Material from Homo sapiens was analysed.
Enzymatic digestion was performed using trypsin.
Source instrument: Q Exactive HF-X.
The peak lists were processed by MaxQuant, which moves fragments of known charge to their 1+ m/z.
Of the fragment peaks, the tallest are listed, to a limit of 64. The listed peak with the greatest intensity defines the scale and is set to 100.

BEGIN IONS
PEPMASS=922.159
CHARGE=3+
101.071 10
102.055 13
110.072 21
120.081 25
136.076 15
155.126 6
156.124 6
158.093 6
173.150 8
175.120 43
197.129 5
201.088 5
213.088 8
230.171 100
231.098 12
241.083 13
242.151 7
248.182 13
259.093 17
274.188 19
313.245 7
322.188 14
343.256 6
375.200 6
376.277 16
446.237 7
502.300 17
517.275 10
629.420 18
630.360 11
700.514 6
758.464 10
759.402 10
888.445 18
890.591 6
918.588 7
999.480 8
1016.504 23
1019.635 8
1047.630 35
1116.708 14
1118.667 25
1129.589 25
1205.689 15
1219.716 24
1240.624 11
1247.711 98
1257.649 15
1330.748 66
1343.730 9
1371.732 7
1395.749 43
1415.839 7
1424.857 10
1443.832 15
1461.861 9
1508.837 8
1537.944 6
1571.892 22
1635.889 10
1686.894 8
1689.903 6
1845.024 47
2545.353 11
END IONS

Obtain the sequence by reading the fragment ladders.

Given a precursor m/z of 922.159 and a charge of 3+, the neutral mass equals 2763.455 Da.

y ions in order from the C-terminus, measured from water plus a proton (19.018):
y1 175.120: +156.102 = R
y3 375.200: +200.080 = a gap, perhaps A + E
y4 446.237: +71.037 = A
y5 517.275: +71.038 = A
y6 630.360: +113.085 = L/I
y7 759.402: +129.042 = E
y8 888.445: +129.043 = E
y9 1016.504: +128.059 = Q
y10 1129.589: +113.085 = L/I
y11 1257.649: +128.060 = Q
From the end of the y ladder to the whole peptide (MH+): 1506.81 = an unassigned stretch

Stepping through the b ions from the N-terminus, beginning from a proton (1.007):
b1 343.256: +342.249 = L/I with the terminal +229.16
b2 700.514: +357.258 = K(+229.16)
b4 918.588: +218.074 = a gap, perhaps A + M(+15.99), or M + S
b5 1047.630: +129.042 = E
b6 1118.667: +71.037 = A
b7 1247.711: +129.044 = E
b ion 1635.889: +388.178 = an unassigned stretch

b 1247.711 plus y 1257.649 differs from the neutral mass plus two protons by 260.11 = a gap, perhaps L/I + M(+15.99), or P + Y

Combined: (tmt)-LK(tmt)<218.074>EAE<260.11>QLQEELAA<200.080>R. These steps give only the mass of each gap. L is written for L/I.

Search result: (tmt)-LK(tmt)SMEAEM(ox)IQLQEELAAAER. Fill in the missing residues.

SM accounts for the 218.074 gap (calc. 218.073).
M(ox)I accounts for the 260.11 gap (calc. 260.119).
AE accounts for the 200.080 gap (calc. 200.080).
Its calculated mass is 2763.455 Da, and the precursor gives 2763.455.

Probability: 99%
Fragment ions: 230.171 intact tag; 1247.711 b7; 1330.748 b8-CH4SO; 175.120 y1; 1047.630 b5; 1118.667 b6; 1129.589 y10; 1219.716 a7; 1016.504 y9; 1571.892 b10-CH4SO; 888.445 y8; 1257.649 y11; 1443.832 b9-CH4SO; 102.055 imm. E; 630.360 y6; 1240.624 y11-NH3; 101.071 imm. Q; 517.275 y5; 1635.889 b10; 759.402 y7; 999.480 y9-NH3; 1019.635 a5; 446.237 y4; 918.588 b4; 890.591 a4; 158.093 y1-NH3; 700.514 b2; 375.200 y3; 343.256 b1